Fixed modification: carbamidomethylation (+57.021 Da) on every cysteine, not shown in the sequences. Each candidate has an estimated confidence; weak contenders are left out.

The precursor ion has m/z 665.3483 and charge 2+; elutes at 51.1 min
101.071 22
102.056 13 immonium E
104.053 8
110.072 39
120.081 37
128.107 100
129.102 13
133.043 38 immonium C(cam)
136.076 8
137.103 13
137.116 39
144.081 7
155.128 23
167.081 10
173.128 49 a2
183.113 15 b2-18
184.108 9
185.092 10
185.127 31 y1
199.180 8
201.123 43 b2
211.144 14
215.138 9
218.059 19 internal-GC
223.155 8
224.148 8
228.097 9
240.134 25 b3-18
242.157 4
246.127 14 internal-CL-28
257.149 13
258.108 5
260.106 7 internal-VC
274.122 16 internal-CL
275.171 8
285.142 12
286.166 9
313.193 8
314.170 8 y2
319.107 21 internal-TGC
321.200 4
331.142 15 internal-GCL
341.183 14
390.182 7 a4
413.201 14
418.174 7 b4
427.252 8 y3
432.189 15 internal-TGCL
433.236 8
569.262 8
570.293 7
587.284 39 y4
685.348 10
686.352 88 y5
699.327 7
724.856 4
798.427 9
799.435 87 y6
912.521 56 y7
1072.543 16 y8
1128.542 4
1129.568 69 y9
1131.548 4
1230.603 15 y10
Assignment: VTGCLIVCIER[+10.0083]
Match probability: 0.99
Calculated monoisotopic mass: 1328.6820 Da
Intensity explained: 57%
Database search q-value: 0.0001
Organism: Homo sapiens
Order not shown by the fragments: none

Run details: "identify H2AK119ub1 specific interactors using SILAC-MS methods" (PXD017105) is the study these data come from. Source organism: Homo sapiens. The study seeks nuclear proteins that bind specifically to nucleosomes carrying H2A lysine 119 monoubiquitination. Immobilised unmodified H2A or H2AK119ub1 mononucleosomes were incubated with SILAC light or heavy 293T nuclear extracts, and the pull-downs were combined and analysed in forward and label-swapped reverse experiments, each in duplicate. Experimental condition: strain: HEK293T; material: nuclear extract pull-down; extract: mononucleosome pull-down, in-gel digest; bait: H2AK119ub1 mononucleosome and unmodified H2A mononucleosome mixed. Proteins were subjected to digestion with trypsin. Instrument: Q Exactive; fragmentation: HCD.